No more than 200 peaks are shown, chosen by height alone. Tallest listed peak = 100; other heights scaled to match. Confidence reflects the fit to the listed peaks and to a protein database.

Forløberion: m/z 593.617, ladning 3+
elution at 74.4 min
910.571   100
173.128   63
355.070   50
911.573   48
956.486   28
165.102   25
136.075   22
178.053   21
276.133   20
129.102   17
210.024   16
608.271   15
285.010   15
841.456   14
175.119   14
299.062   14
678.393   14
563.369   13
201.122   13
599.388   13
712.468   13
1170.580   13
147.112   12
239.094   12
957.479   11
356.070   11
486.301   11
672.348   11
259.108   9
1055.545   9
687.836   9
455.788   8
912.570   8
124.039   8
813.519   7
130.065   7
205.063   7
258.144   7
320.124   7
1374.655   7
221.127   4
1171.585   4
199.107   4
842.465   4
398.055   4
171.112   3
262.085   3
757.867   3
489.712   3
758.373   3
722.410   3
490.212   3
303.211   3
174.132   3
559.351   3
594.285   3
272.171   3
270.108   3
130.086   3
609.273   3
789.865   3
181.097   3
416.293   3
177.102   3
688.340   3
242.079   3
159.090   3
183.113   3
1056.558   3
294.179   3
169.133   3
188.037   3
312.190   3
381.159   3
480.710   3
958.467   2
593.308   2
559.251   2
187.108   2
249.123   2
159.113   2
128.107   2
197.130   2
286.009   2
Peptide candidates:
1. SLGM[Oxidation]GFDVDYDFLKR (near certain)
Modified residues: oxidation on M4
Formula: C80H119N19O25S
Share of listed intensity explained: 32%
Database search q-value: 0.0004
Observed mass: 1777.829 Da
Termini: one end was not made by the enzyme
Residues the ladder does not order: S1-L2, G5-F6
Interpreted peaks: a2 (173.128); y7 (956.486); Imm-Y (136.075); y6 (841.456); y1 (175.119); y5 (678.393); y4 (563.369); b2 (201.122); y9 (1170.580); y8 (1055.545); y11++ (687.836); b3 (258.144); internal-GFD (320.124); y11 (1374.655); y9 13C (1171.585); y6 13C (842.465); internal-GM[Oxidation]G (262.085); y13-CH4SO++ (757.867); y13-CH4SO++ 13C (758.373); y2 (303.211); a2 13C (174.132); y13++ (789.865); y3 (416.293); y11++ 13C (688.340); b2-H2O (183.113)

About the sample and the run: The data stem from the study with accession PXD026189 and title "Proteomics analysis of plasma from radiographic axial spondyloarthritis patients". Source organism: Homo sapiens. Sample conditions: material: depleted plasma; treatment: adalimumab; clinical group: axial spondyloarthritis, responder. Proteolysis: trypsin. Recorded on Q Exactive HF.